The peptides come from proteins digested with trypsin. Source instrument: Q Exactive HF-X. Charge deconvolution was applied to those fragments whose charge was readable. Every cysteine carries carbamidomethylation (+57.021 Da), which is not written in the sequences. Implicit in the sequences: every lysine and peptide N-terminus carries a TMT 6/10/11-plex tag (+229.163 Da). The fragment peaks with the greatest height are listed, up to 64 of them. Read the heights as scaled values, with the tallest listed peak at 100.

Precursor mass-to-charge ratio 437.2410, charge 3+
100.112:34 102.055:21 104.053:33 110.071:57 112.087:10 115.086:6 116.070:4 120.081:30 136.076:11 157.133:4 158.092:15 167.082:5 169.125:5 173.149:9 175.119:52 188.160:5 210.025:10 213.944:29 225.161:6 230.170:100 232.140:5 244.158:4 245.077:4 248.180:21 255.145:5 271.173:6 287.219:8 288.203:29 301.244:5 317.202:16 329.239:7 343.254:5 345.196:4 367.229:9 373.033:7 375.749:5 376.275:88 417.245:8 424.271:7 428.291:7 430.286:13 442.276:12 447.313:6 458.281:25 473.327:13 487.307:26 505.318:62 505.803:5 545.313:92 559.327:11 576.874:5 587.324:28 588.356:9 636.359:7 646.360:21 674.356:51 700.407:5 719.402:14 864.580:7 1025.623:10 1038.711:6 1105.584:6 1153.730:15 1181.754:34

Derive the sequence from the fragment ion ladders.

The precursor, m/z 437.2410 with charge state 3+, has neutral mass 1308.701 Da.

y series from the C-terminal end, starting value H2O + H+ (19.018):
y1 376.275: +357.257 = K(+229.16)
y2 505.318: +129.043 = E
y3 636.359: +131.041 = M
What is left from the last y ion to MH+: 673.35 = a gap (residues unknown)

Stepping through the b ions from the N-terminus, beginning from a proton (1.007):
b1 317.202: +316.195 = S with the terminal +229.16
b2 430.286: +113.084 = L/I
b3 545.313: +115.027 = D
b4 674.356: +129.043 = E
Spacing between the final b ion and MH+ minus water: 617.34 = a gap (residues unknown)

Peptide match SLDEMEK; calc. mass 1308.700 Da. The mass differences alone cannot distinguish L from I.

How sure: 98%
Annotated peaks:
* 376.275 = y1+
* 505.318 = y2+
* 636.359 = y3+
* 317.202 = b1+
* 430.286 = b2+
* 545.313 = b3+
* 674.356 = b4+
* 487.307 = y2-H2O+
* 244.158 = y2-H2O++
* 646.360 = a4+
* 102.055 = Imm-E
* 104.053 = Imm-M
* 230.170 = cleaved tag